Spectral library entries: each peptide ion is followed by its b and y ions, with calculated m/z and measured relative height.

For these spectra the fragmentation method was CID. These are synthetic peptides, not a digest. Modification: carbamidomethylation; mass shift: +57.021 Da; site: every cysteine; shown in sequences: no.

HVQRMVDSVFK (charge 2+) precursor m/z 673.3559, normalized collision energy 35
237.135 (int. 5) "b_2" | 294.181 (int. 18) "y_2" | 298.158 (int. 1) "y_5++" | 347.692 (int. 2) "y_6++"
376.205 (int. 3) "b_6++" | 393.250 (int. 3) "y_3" | 413.212 (int. 8) "y_7++" | 433.719 (int. 7) "b_7++"
477.235 (int. 21) "b_8++" | 480.282 (int. 75) "y_4" | 491.263 (int. 3) "y_8++" | 521.294 (int. 8) "b_4"
526.769 (int. 29) "b_9++" | 555.292 (int. 2) "y_9++" | 595.309 (int. 14) "y_5" | 600.303 (int. 41) "b_10++"
604.826 (int. 3) "y_10++" | 652.335 (int. 10) "b_5" | 694.377 (int. 5) "y_6" | 751.403 (int. 7) "b_6"
825.417 (int. 8) "y_7" | 866.430 (int. 100) "b_7" | 953.462 (int. 6) "b_8" | 981.519 (int. 3) "y_8"
1052.531 (int. 34) "b_9" | 1109.577 (int. 9) "y_9" | 1199.599 (int. 14) "b_10" | 1208.646 (int. 2) "y_10"

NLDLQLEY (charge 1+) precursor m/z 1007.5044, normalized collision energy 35
343.161 (int. 5) "b_3" | 424.208 (int. 2) "y_3" | 456.245 (int. 8) "b_4" | 552.266 (int. 10) "y_4"
584.304 (int. 23) "b_5" | 665.350 (int. 4) "y_5" | 697.388 (int. 57) "b_6" | 780.377 (int. 3) "y_6"
826.430 (int. 100) "b_7" | 893.461 (int. 1) "y_7"

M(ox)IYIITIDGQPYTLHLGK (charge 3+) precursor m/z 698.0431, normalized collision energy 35
261.127 (int. 6) "b_2" | 317.218 (int. 1) "y_3" | 424.190 (int. 16) "b_3" | 454.277 (int. 3) "y_4"
464.766 (int. 18) "y_8++" | 537.274 (int. 9) "b_4" | 557.306 (int. 7) "y_10++" | 567.361 (int. 2) "y_5"
614.820 (int. 7) "y_11++" | 650.358 (int. 9) "b_5" | 668.409 (int. 4) "y_6" | 671.362 (int. 9) "y_12++"
721.886 (int. 22) "y_13++" | 751.406 (int. 5) "b_6" | 778.428 (int. 41) "y_14++" | 831.472 (int. 3) "y_7"
834.970 (int. 38) "y_15++" | 864.490 (int. 2) "b_7" | 916.501 (int. 100) "y_16++" | 928.525 (int. 31) "y_8"
973.043 (int. 4) "y_17++" | 979.517 (int. 2) "b_8" | 1036.538 (int. 4) "b_9" | 1113.605 (int. 3) "y_10"
1164.597 (int. 4) "b_10" | 1228.632 (int. 3) "y_11"

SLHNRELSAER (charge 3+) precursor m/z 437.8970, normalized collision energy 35
175.119 (int. 10) "y_1" | 201.123 (int. 6) "b_2" | 304.162 (int. 4) "y_2" | 338.182 (int. 8) "b_3"
369.188 (int. 14) "b_6++" | 375.199 (int. 4) "y_3" | 425.730 (int. 36) "b_7++" | 430.733 (int. 6) "y_7++"
462.231 (int. 20) "y_4" | 469.246 (int. 12) "b_8++" | 487.754 (int. 62) "y_8++" | 504.765 (int. 4) "b_9++"
556.284 (int. 100) "y_9++" | 569.286 (int. 18) "b_10++" | 575.315 (int. 6) "y_5"

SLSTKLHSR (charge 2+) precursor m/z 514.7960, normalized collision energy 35
175.119 (int. 24) "y_1" | 201.123 (int. 15) "b_2" | 256.651 (int. 4) "y_4++" | 262.151 (int. 20) "y_2"
288.155 (int. 7) "b_3" | 315.695 (int. 2) "b_6++" | 320.698 (int. 10) "y_5++" | 371.222 (int. 28) "y_6++"
384.224 (int. 5) "b_7++" | 389.203 (int. 8) "b_4" | 399.210 (int. 45) "y_3" | 414.738 (int. 100) "y_7++"
427.740 (int. 9) "b_8++" | 471.280 (int. 24) "y_8++" | 630.382 (int. 17) "b_6" | 640.389 (int. 29) "y_5"
741.437 (int. 20) "y_6" | 767.441 (int. 8) "b_7" | 828.469 (int. 40) "y_7" | 854.473 (int. 13) "b_8"

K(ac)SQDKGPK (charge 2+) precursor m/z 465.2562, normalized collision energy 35
147.113 (int. 11) "y_1" | 244.166 (int. 23) "y_2" | 258.145 (int. 28) "b_2" | 301.187 (int. 16) "y_3"
343.677 (int. 30) "b_6++" | 380.203 (int. 9) "y_7++" | 386.203 (int. 69) "b_3" | 392.203 (int. 14) "b_7++"
429.282 (int. 100) "y_4" | 501.230 (int. 72) "b_4" | 544.309 (int. 25) "y_5" | 629.325 (int. 7) "b_5"
672.367 (int. 32) "y_6" | 686.347 (int. 15) "b_6" | 759.400 (int. 40) "y_7" | 783.400 (int. 29) "b_7"

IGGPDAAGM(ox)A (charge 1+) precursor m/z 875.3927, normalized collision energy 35
294.112 (int. 1) "y_3" | 365.149 (int. 7) "y_4" | 436.186 (int. 14) "y_5" | 440.214 (int. 14) "b_5"
511.251 (int. 32) "b_6" | 582.288 (int. 78) "b_7" | 639.310 (int. 20) "b_8" | 648.266 (int. 38) "y_7"
705.287 (int. 95) "y_8" | 762.309 (int. 19) "y_9" | 786.345 (int. 100) "b_9"